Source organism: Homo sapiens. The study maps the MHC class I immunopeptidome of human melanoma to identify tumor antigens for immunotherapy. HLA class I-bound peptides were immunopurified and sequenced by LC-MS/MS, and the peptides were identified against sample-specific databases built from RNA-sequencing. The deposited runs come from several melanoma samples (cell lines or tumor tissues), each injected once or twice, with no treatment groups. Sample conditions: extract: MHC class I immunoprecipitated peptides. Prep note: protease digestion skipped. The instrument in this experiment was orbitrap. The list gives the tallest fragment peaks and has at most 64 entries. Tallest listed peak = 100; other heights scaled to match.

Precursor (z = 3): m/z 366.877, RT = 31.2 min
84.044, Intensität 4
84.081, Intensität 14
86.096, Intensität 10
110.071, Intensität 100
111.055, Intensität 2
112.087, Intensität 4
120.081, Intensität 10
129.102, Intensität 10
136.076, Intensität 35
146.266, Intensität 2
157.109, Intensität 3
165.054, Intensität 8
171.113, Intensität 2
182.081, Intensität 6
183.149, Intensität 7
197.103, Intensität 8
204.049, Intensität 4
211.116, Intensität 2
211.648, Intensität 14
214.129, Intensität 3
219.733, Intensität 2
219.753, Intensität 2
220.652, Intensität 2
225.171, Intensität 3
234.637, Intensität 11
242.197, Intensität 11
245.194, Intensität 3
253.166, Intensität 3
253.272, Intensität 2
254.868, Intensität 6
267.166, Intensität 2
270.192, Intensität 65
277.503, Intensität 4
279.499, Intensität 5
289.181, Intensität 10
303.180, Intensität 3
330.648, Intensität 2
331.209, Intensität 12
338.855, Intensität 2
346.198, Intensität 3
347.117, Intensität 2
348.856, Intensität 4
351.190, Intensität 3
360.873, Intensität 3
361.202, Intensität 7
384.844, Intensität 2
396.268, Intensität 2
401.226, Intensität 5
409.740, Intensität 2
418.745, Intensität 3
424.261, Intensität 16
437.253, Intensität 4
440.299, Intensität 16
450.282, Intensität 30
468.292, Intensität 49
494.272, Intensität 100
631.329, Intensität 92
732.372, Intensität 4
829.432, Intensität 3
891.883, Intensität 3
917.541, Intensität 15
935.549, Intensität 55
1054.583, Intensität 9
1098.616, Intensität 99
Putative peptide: RLPTHGRVY 99%
Modified residues: none; Chemical formula: C49H79N17O12; Bonds covered: 7 of 8; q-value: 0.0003; Protein match: Inactive tyrosine-protein kinase 7 (PTK7, Q13308); Protein positions: 362-370; Taxon: Homo sapiens; Neutral mass: 1097.609 Da
Assigned peaks:
  86.10 immonium L/I
  110.07 immonium H
  112.09 immonium R-NH3
  136.08 immonium Y
  182.08 y1
  214.13 internal GR
  242.20 a2
  253.17 b2-NH3
  270.19 b2
  303.18 b5++
  351.19 internal HGR
  360.87 prec-H2O+++
  361.20 prec-NH3+++
  401.23 b7-NH3++
  409.74 b7++
  437.25 y3
  440.30 a4
  450.28 b4-H2O
  468.29 b4
  494.27 y4
  631.33 y5
  732.37 y6
  829.43 y7
  917.54 b8
  1098.62 prec